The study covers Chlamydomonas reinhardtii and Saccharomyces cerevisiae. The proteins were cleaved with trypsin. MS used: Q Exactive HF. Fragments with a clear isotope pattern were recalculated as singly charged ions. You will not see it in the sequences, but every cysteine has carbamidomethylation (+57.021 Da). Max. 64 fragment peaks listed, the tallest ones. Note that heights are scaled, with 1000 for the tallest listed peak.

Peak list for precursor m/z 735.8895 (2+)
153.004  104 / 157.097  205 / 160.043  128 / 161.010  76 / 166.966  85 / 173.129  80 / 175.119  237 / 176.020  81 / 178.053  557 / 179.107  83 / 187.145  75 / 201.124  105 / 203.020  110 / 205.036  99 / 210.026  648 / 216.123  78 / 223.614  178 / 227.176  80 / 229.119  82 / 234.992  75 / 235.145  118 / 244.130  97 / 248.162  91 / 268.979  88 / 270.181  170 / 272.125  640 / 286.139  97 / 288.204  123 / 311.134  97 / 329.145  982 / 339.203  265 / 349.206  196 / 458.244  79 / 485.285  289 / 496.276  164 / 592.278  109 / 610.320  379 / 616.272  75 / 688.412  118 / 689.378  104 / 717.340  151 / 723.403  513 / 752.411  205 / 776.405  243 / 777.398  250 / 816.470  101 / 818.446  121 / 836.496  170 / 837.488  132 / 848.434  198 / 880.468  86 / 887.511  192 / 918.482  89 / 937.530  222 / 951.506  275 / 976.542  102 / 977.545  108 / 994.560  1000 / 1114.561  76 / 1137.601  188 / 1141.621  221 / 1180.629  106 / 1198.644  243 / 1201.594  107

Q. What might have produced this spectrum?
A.
1. [Carbamyl]-IISYAQGFM[Oxidation]LIR, probability 0.85
2. something unlisted, probability 0.15

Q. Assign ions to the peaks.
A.
157.097  b1
175.119  y1
270.181  b2
288.204  y2
339.203  b3-H2O
688.412  y6-CH4SO
752.411  y6
776.405  b7
816.470  y7-CH4SO
880.468  y7
887.511  y8-CH4SO
951.506  y8
1114.561  y9
1137.601  y10-CH4SO
1201.594  y10

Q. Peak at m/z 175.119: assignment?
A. m/z 175.119, ion y1, the last residue (R), charge 1+.

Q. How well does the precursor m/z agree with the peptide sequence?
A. Using the theoretical m/z of 735.8923, one obtains an error of -3.8 ppm.